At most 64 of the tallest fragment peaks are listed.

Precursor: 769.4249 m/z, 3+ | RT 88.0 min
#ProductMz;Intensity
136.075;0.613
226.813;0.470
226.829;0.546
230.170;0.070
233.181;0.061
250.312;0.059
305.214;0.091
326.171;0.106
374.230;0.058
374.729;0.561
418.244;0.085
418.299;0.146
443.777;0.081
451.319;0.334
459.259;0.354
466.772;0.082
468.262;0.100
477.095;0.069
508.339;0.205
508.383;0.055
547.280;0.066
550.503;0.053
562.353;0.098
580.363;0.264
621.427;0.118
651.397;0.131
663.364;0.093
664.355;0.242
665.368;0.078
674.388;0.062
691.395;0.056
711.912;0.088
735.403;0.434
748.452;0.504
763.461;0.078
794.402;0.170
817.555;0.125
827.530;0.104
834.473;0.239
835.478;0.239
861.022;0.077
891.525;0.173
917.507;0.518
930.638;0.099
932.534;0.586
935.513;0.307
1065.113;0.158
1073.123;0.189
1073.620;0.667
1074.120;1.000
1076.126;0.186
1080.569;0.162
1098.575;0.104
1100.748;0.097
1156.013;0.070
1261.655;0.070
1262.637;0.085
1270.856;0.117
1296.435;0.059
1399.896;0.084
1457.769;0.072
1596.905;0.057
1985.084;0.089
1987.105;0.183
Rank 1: [TMTpro]-LMDAVTYYLPSPAEK[TMTpro]
Confidence in the match: 99%
Precursor error: +0.2 ppm; Intensity explained: 46%; Cleavages seen: 13 of 14; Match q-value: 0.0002; Protein match: Elongation factor G 2 (fusA2, Q6MP77); Position in protein: 273-287; Order taken from the database: M2-D3
Fragment annotation: Y immonium = 136.08, cleaved tag = 305.21, y4++ = 374.73, y5++ = 418.24, b1 = 418.30, y1 = 451.32, y6++ = 466.77, y2-H2O = 562.35, y2 = 580.36, y3 = 651.40, b3 = 664.36, b4 = 735.40, y4 = 748.45, b5 = 834.47, y5 = 835.48, b6-H2O = 917.51, y6 = 932.53, b6 = 935.51, b7-H2O = 1080.57, b7 = 1098.58, b8 = 1261.66

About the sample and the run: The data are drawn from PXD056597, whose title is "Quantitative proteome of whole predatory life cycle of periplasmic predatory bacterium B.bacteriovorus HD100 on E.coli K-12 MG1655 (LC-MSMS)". Derived from Bdellovibrio bacteriovorus HD100. The sample: strain: HD100 and K-12 MG1655; material: cell pellet; genotype: wild type; medium: Ca/HEPES buffer. Proteins were cut into peptides with trypsin. The instrument was Orbitrap Fusion Lumos.